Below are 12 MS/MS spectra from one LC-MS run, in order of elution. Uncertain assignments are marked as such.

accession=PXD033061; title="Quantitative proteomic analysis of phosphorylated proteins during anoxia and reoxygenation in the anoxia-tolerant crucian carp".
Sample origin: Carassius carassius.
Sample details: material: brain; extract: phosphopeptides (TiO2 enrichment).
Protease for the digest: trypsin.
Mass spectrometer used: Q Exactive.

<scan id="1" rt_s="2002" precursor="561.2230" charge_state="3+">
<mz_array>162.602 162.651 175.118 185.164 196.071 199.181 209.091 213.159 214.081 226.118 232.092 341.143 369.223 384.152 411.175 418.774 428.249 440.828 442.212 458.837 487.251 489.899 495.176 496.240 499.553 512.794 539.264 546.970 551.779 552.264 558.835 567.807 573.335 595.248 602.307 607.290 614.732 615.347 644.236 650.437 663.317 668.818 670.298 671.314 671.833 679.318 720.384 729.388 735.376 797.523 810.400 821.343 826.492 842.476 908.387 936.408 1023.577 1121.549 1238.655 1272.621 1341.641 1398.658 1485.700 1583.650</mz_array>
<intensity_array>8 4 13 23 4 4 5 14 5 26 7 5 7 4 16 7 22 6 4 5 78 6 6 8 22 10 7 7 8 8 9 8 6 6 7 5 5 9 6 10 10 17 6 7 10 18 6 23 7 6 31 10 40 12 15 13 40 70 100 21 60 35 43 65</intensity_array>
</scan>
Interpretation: S[Phospho]GSS[Phospho]TEMLNKPQDK - tentative, 50%; alternatively SGS[Phospho]S[Phospho]TEMLNKPQDK - speculative, 20%; alternatively S[Phospho]GS[Phospho]STEMLNKPQDK - speculative, 5%; alternatively S[Phospho]GSST[Phospho]EMLNKPQDK - speculative, 5%; alternatively anything else - speculative, 20%
Marked peaks (best match): y4 = 487.251 | y6 = 729.388 | y11-H3PO4 = 1272.621 | y7 = 842.476 | y5 = 615.347 | y9++ = 551.779 | y10++ = 602.307 | b3-H3PO4 = 214.081

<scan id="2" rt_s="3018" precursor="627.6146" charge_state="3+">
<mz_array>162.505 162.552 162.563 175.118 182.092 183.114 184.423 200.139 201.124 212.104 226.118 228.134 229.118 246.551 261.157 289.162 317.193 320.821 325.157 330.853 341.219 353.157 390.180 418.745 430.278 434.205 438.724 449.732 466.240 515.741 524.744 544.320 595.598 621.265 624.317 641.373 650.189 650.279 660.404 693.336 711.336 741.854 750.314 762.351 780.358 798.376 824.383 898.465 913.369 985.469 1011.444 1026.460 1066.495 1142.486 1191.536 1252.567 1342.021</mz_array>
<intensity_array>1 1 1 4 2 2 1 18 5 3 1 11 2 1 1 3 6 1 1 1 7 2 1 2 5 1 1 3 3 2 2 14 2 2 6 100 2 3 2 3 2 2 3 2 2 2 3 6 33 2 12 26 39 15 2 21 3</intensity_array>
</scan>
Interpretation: SAGHLGTSSSGS[Phospho]MPNLAAR - good, 90%; alternatively SAGHLGTSSS[Phospho]GSMPNLAAR - speculative, 10%
Marked peaks (best match): y6 = 641.373 | int(NL-CO) = 200.139 | b13-H3PO4 = 1142.486 | y5 = 544.320 | b12-H3PO4 = 1011.444 | int(NL) = 228.134 | y9-H3PO4 = 898.465 | b7 = 624.317 | y3 = 317.193 | y4 = 430.278 | y1 = 175.118 | b8-H2O = 693.336 | y9-H3PO4++ = 449.732 | b5 = 466.240 | int(PN) = 212.104 | b9 = 798.376 | b9-H2O = 780.358 | b8 = 711.336 | b4 = 353.157 | b10-H2O++ = 434.205

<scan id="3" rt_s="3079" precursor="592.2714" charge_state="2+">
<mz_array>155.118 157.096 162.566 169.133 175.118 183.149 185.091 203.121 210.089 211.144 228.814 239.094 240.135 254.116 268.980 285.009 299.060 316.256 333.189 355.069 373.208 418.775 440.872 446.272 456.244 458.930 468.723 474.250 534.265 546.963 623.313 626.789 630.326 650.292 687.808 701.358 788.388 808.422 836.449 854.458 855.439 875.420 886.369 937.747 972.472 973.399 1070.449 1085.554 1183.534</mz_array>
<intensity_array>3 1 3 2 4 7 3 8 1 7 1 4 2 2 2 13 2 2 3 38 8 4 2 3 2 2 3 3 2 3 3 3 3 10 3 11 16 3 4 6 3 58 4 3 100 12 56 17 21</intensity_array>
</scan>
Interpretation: LPSSAS[Phospho]DLASR - firm, 98%
Marked peaks: y10-H3PO4 = 972.472 | y9-H3PO4 = 875.420 | y10 = 1070.449 | prec = 1183.534 | y8-H3PO4 = 788.388 | y9 = 973.399 | y7-H3PO4 = 701.358 | a2 = 183.149 | b2 = 211.144 | y8 = 886.369 | y1 = 175.118 | y6-H3PO4 = 630.326 | y4 = 446.272 | y3 = 333.189 | int(PS) = 185.091 | b5 = 456.244 | int(PS-CO) = 157.096

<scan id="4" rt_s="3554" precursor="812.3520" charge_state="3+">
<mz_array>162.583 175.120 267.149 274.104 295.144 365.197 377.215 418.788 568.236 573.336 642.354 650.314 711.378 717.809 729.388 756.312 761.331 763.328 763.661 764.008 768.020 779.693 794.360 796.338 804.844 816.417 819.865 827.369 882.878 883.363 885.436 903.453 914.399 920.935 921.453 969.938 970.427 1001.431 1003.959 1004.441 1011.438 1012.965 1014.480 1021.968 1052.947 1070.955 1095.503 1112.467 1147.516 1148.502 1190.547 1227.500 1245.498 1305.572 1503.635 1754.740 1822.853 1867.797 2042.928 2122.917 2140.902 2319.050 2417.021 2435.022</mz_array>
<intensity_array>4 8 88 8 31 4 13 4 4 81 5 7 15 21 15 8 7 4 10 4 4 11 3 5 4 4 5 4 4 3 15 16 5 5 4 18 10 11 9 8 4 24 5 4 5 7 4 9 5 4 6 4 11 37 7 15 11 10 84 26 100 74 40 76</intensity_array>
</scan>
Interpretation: FFSDALKDHEDESSSS[Phospho]PVTTR - good, 95%
Marked peaks: y19 = 2140.902 | a2 = 267.149 | y19-H3PO4 = 2042.928 | y5 = 573.336 | b11 = 1305.572 | b2 = 295.144 | y19-H2O = 2122.917 | b12++ = 717.809 | y17++ = 969.938 | y9-H3PO4 = 903.453 | y7-H3PO4 = 729.388 | y15 = 1754.740 | y3 = 377.215 | y11 = 1245.498 | y9 = 1001.431 | prec-H3PO4+++ = 779.693 | y16 = 1867.797 | y20+++ isotope = 763.661 | y10-H2O = 1112.467 | y1 = 175.120 | int(SDA) = 274.104 | y13++ = 756.312 | b13++ = 761.331 | y19++ = 1070.955 | b13-H2O = 1503.635 | b10 = 1190.547 | y8 = 914.399 | b14-NH3++ = 796.338 | y11-H3PO4 = 1147.516 | y17-H3PO4++ = 920.935 | y6-H3PO4 = 642.354 | y11-H2O = 1227.500 | b16-H3PO4++ = 882.878 | y20+++ = 763.328 | y8-H3PO4 = 816.417 | b5 = 568.236 | y20-H3PO4++ = 1095.503 | y7-H3PO4++ = 365.197 | y7 = 827.369 | b14++ = 804.844 | y19-H3PO4++ = 1021.968

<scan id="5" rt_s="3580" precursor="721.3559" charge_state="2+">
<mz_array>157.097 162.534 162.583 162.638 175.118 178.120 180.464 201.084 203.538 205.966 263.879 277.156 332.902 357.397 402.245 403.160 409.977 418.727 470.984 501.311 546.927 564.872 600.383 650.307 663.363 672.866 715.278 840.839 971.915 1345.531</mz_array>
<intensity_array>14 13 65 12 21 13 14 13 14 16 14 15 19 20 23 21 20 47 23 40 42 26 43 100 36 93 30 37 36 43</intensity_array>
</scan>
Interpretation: GVSSS[Phospho]TSGVVVQVR - speculative, 30%; alternatively GVSSST[Phospho]SGVVVQVR - speculative, 25%; alternatively GVSSSTS[Phospho]GVVVQVR - speculative, 20%; alternatively GVSS[Phospho]STSGVVVQVR - speculative, 10%; alternatively anything else - speculative, 15%
Marked peaks (best match): y5 = 600.383 | y4 = 501.311 | y3 = 402.245 | y1 = 175.118 | b2 = 157.097

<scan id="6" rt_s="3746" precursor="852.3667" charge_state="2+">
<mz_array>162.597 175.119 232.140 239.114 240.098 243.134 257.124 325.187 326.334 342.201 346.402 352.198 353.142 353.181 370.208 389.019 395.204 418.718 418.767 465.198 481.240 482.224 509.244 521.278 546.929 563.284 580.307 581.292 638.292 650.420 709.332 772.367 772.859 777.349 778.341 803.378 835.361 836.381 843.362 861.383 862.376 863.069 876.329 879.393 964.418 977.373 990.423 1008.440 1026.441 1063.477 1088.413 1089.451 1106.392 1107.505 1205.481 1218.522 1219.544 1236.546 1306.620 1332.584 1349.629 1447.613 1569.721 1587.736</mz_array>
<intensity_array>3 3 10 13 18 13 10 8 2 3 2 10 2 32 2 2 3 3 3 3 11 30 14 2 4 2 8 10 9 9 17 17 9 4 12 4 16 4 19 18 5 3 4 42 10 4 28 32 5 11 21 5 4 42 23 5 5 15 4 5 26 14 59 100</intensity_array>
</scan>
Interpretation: QQLEVETS[Phospho]AENYGR - firm, 99%
Marked peaks: y8-H3PO4 = 879.393 | y10-H3PO4 = 1107.505 | b3-NH3 = 353.181 | y9-H3PO4 = 1008.440 | b4-NH3 = 482.224 | y12-H3PO4 = 1349.629 | y10 = 1205.481 | y9-H2O = 1088.413 | prec-H2O++ = 843.362 | b2-NH3 = 240.098 | y6 = 709.332 | y11-H3PO4 = 1236.546 | y4 = 509.244 | y12 = 1447.613 | int(LE) = 243.134 | b2-H2O = 239.114 | y7-H3PO4 = 778.341 | b4-H2O = 481.240 | b3-H2O = 352.198 | b2 = 257.124 | b5-NH3 = 581.292 | y2 = 232.140 | y5 = 638.292 | b5-H2O = 580.307 | y7 = 876.329 | y8 = 977.373 | prec-H3PO4++ = 803.378 | int(LEV) = 342.201 | y3 = 395.204 | y1 = 175.119 | b3 = 370.208

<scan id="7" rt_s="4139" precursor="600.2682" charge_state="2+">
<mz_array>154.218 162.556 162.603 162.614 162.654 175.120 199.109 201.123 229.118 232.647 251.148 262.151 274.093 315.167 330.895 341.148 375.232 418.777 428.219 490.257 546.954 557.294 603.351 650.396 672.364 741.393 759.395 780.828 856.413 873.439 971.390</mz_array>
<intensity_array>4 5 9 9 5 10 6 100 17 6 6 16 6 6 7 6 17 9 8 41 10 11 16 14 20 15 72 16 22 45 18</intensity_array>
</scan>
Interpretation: DLNSS[Phospho]IDISR - good, 90%; alternatively DLNS[Phospho]SIDISR - speculative, 5%
Marked peaks (best match): a2 = 201.123 | y7-H3PO4 = 759.395 | y8-H3PO4 = 873.439 | y4 = 490.257 | y6-H3PO4 = 672.364 | y3 = 375.232 | b2 = 229.118 | y2 = 262.151 | y5 = 603.351 | y1 = 175.120 | a3 = 315.167

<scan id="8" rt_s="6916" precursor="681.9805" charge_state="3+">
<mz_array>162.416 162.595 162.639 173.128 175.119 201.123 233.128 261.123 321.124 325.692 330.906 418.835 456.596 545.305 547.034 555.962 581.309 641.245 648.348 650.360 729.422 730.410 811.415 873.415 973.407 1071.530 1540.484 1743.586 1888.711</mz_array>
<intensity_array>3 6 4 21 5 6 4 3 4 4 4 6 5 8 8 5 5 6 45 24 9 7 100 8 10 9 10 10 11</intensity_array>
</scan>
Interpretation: SLS[Phospho]FTKDNPYYTLQMR - tentative, 60%; alternatively SLSFT[Phospho]KDNPYYTLQMR - speculative, 30%
Marked peaks (best match): y6 = 811.415 | y5 = 648.348 | a2 = 173.128 | b8 = 973.407 | y8 = 1071.530 | y14-H3PO4++ = 873.415 | b2 = 201.123 | y1 = 175.119 | int(PY-CO) = 233.128 | int(PY) = 261.123

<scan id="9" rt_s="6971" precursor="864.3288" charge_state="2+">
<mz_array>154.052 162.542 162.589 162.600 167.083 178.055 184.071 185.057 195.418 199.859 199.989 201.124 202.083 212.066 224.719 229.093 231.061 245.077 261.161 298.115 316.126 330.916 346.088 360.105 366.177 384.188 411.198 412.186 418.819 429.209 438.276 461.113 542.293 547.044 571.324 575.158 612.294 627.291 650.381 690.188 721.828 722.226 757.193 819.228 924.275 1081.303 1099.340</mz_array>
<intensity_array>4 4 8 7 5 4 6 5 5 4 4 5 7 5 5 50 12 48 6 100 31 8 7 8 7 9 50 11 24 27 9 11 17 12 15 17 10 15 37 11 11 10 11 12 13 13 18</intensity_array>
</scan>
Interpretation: NNSLLSFGGDDDDDED - good, 90%
Marked peaks: b3-H2O = 298.115 | b4-H2O = 411.198 | b2 = 229.093 | y2-H2O = 245.077 | b3 = 316.126 | b4 = 429.209 | y10 = 1099.340 | b5 = 542.293 | int(DD) = 231.061 | int(DDDD) = 461.113 | b4-NH3 = 412.186 | b6-NH3 = 612.294 | y3-H2O = 360.105 | int(DDD) = 346.088 | int(NS) = 202.083 | int(NS-H2O) = 184.071 | int(SL) = 201.124 | b2-NH3 = 212.066

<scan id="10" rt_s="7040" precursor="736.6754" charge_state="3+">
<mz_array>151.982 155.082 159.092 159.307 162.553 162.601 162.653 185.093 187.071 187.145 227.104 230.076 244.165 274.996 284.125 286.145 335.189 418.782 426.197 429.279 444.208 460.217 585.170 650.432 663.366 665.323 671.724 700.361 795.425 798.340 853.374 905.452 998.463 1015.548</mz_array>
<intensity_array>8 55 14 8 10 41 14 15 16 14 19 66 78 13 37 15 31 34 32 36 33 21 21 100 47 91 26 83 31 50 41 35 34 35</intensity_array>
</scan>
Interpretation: GPEGFTTYLETTLSS[Phospho]DGKPK - fair, 65%; alternatively GPEGFTTYLETTLS[Phospho]SDGKPK - speculative, 20%
Marked peaks (best match): y7-H3PO4 = 700.361 | y2 = 244.165 | b2 = 155.082 | y7 = 798.340 | b8 = 853.374 | b3 = 284.125 | y4 = 429.279 | y10-H3PO4 = 1015.548

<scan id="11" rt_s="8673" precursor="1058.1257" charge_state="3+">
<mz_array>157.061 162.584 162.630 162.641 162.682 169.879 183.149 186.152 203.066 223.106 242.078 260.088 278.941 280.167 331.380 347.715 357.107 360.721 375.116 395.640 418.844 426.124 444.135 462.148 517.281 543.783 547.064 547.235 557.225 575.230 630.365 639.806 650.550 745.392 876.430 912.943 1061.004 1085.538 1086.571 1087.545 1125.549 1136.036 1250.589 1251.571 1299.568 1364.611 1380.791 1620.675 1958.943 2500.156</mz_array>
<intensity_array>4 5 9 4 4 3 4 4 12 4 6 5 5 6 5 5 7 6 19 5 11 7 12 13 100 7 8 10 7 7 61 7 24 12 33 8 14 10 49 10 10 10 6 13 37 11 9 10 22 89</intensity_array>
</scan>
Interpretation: SDGDSISYEYSSLKEEES[Phospho]PIMDLPC[Carbamidomethyl]LK - fair, 75%; alternatively SDGDSISYEYS[Phospho]SLKEEESPIMDLPC[Carbamidomethyl]LK - speculative, 5%; alternatively SDGDSISYEYSS[Phospho]LKEEESPIMDLPC[Carbamidomethyl]LK - speculative, 5%
Marked peaks (best match): y4 = 517.281 | y21-H3PO4 = 2500.156 | y5 = 630.365 | y9 = 1086.571 | y21++ = 1299.568 | y7 = 876.430 | b4 = 375.116 | y18-H3PO4++ = 1061.004 | b5 = 462.148 | y6 = 745.392 | b2 = 203.066 | b5-H2O = 444.135 | y11-H2O = 1364.611 | y19-H3PO4++ = 1125.549 | a6 = 547.235 | b6 = 575.230 | y9++ = 543.783 | b4-H2O = 357.107 | b6-H2O = 557.225 | b3-H2O = 242.078 | y21-H3PO4++ = 1250.589 | b3 = 260.088

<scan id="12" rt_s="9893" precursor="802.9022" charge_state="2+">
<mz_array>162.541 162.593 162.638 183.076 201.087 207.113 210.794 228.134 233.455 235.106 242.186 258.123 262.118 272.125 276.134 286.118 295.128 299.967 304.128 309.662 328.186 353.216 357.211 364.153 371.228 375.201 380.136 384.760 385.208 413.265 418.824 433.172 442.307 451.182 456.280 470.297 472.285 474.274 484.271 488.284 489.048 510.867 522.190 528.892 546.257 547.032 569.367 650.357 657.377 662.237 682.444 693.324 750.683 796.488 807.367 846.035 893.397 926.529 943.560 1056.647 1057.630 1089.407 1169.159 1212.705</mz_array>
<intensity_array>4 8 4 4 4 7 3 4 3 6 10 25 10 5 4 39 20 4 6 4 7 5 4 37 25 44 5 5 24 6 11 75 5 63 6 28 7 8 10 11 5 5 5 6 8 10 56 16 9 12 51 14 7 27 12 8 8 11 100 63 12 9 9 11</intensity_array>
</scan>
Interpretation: LKEVVLNFLSS[Phospho]FE - good, 95%; alternatively LKEVVLNFLS[Phospho]SFE - speculative, 5%
Marked peaks (best match): b8 = 943.560 | b9 = 1056.647 | y4-H3PO4 = 451.182 | b5 = 569.367 | b6 = 682.444 | int(LNF) = 375.201 | y3-H3PO4 = 364.153 | b4 = 470.297 | b7 = 796.488 | b3 = 371.228 | y2 = 295.128 | y5 = 662.237 | int(LNFL) = 488.284 | b8-NH3 = 926.529 | b11-H3PO4 = 1212.705 | int(NF) = 262.118 | b2 = 242.186 | b8++ = 472.285 | int(EVV) = 328.186 | int(KEVV) = 456.280 | b3-H2O = 353.216 | int(KEV) = 357.211 | int(LN) = 228.134